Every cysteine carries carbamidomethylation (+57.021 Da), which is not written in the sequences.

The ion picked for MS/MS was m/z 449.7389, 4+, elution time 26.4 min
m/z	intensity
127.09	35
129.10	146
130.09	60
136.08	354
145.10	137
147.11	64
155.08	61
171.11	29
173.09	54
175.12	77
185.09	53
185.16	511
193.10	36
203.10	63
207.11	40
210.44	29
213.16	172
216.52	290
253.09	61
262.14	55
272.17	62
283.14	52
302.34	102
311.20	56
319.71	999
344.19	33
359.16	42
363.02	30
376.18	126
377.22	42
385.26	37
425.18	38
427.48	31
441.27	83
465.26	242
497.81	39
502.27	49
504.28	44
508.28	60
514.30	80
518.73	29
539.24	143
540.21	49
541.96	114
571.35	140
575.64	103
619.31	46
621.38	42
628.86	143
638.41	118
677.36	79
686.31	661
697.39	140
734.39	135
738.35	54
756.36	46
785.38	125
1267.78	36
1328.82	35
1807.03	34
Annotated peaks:
y1 +R 175.12
y2 +P 272.17
y5 +PIR 638.41
y5(2+) 319.71
y6(2+) +D 377.22
y7(2+) +K 441.27
y8(2+) +L 497.81
y9(2+) +F 571.35
y10(2+) +D 628.86
y11(2+) +H 697.39
y11(3+) 465.26
y12(3+) +E 508.28
y13(3+) +T 541.96
y14(3+) +T 575.64
b2 +AT 173.09
y5-NH3 621.38
y5-NH3(2+) 311.20
b2-H2O 155.08
b11-H2O(2+) 619.31
a2 145.10
internal TT-H2O 185.09
internal TT 203.10
internal HD 253.09
internal DFLK 504.28
Peptide: ATTEHDFLKDPIRPR
Probability: 90%
Mods: none | Formula: C79H126N24O24 | Theoretical neutral mass: 1794.9377 Da | Share of listed intensity explained: 44% | Backbone bonds with an ion: 12 of 14 | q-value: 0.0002 | Protein match: Aminoacyl-histidine dipeptidase (QR46_4897, A0A132NM51) | Measured neutral mass: 1794.926 Da | Residues whose order the peaks leave open: P11-R13
Likely interfering peptide: LVFYNDK, charge 2, m/z 449.74; its peaks: y1 147.11, b2 213.16, y2 262.14, y3 376.18, y4 539.24, y5 686.31, y6 785.38

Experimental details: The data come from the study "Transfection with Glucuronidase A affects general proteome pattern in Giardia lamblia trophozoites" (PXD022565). Organism: Giardia duodenalis assemblage B. Trophozoite pellets lysed in 8 M urea, reduced, alkylated, acetone precipitated, trypsin digested; 500 ng injected in triplicate on EASY-nLC 1000 C18 60 min gradient, Q Exactive HF, top-15 data-dependent acquisition. Sample details: strain: WBC6; material: trophozoites; genotype: wild type (untransfected); medium: modified TYI-S-33. Enzymatic digestion was performed using trypsin. Instrument: Q Exactive HF (fragmentation by HCD).